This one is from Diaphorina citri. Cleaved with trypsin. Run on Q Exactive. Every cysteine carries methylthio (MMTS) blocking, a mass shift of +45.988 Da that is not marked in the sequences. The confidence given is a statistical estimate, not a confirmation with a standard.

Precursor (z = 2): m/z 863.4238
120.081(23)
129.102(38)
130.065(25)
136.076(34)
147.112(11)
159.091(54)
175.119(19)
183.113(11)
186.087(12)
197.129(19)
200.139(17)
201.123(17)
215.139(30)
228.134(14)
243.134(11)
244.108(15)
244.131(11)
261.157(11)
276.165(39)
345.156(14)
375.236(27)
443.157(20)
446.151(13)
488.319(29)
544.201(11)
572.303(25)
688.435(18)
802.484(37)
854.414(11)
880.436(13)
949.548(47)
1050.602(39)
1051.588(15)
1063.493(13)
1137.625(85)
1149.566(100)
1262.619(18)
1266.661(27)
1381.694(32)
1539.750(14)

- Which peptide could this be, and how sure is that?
  WGTDESTFNSILVTR (confidence 0.99)

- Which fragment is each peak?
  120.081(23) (F immonium)
129.102(38) (?)
130.065(25) (?)
136.076(34) (?)
147.112(11) (?)
159.091(54) (W immonium)
175.119(19) (y1)
183.113(11) (int SI-H2O)
186.087(12) (?)
197.129(19) (?)
200.139(17) (?)
201.123(17) (int SI)
215.139(30) (?)
228.134(14) (?)
243.134(11) (?)
244.108(15) (b2)
244.131(11) (?)
261.157(11) (?)
276.165(39) (y2)
345.156(14) (b3)
375.236(27) (y3)
443.157(20) (?)
446.151(13) (?)
488.319(29) (y4)
544.201(11) (?)
572.303(25) (?)
688.435(18) (y6)
802.484(37) (y7)
854.414(11) (prec-H2O^2)
880.436(13) (?)
949.548(47) (y8)
1050.602(39) (y9)
1051.588(15) (?)
1063.493(13) (?)
1137.625(85) (y10)
1149.566(100) (?)
1262.619(18) (?)
1266.661(27) (y11)
1381.694(32) (y12)
1539.750(14) (y14)

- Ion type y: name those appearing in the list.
  y1, y2, y3, y4, y6, y7, y8, y9, y10, y11, y12 and y14.